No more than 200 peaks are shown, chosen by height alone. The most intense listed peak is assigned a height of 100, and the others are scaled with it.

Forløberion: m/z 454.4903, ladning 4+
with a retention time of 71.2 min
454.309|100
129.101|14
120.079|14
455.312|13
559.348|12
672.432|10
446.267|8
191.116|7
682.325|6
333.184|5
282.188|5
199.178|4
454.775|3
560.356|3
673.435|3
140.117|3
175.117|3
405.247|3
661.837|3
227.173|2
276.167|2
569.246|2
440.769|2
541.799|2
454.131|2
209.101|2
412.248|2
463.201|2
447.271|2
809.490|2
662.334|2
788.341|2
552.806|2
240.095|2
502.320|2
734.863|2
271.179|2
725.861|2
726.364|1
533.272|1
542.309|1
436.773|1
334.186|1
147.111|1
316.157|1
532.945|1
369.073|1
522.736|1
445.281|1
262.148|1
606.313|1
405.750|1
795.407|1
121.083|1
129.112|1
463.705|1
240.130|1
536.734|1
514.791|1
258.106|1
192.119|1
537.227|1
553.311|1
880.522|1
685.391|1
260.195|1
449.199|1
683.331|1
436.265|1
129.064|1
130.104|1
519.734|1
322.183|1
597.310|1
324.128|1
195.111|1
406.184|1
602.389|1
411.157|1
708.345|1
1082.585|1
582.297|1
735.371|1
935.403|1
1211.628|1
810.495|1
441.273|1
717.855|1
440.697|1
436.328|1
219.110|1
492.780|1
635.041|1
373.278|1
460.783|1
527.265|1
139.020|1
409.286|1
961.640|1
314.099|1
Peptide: AFKEQESDAHLLIASR
Reliability: 99%
Modifications: none
Theoretical neutral mass: 1813.9323 Da
Error: -0.1 ppm
Cleavages seen: 12 of 15
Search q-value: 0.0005
Order not shown by the fragments: A1-F2, E4-Q5, S7-D8
Assigned peaks: Imm-F (120.079), Imm-F isotope (121.083), Imm-R (129.112), y1 (175.117), a2 (191.116), a2 isotope (192.119), LL-CO internal (199.178), AH internal (209.101), b2 (219.110), LL internal (227.173), EQ-H2O internal (240.095), EQ internal (258.106), y2 (262.148), FK internal (276.167), y3-NH3 (316.157), AHL internal (322.183), DAH internal (324.128), y3 (333.184), y3 isotope (334.186), y7++ (405.247), y7++ isotope (405.750), SDAH internal (411.157), y8++ (440.769), y8++ isotope (441.273), y4 (446.267), y4 isotope (447.271), y14+++ (532.945), y10++ (541.799), y5 (559.348), y5 isotope (560.356), y11-H2O++ (597.310), y11++ (606.313), y12-NH3++ (661.837), y12-NH3++ isotope (662.334), y6 (672.432), y6 isotope (673.435), y13-H2O++ (725.861), y13-H2O++ isotope (726.364), y13++ (734.863), y13++ isotope (735.371), y7 (809.490), y7 isotope (810.495), y8 (880.522), b8 (935.403), y10 (1082.585), y11 (1211.628)

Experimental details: The protease used was trypsin. Tandem mass spectra were obtained on Orbitrap Exploris 480 by means of HCD fragmentation.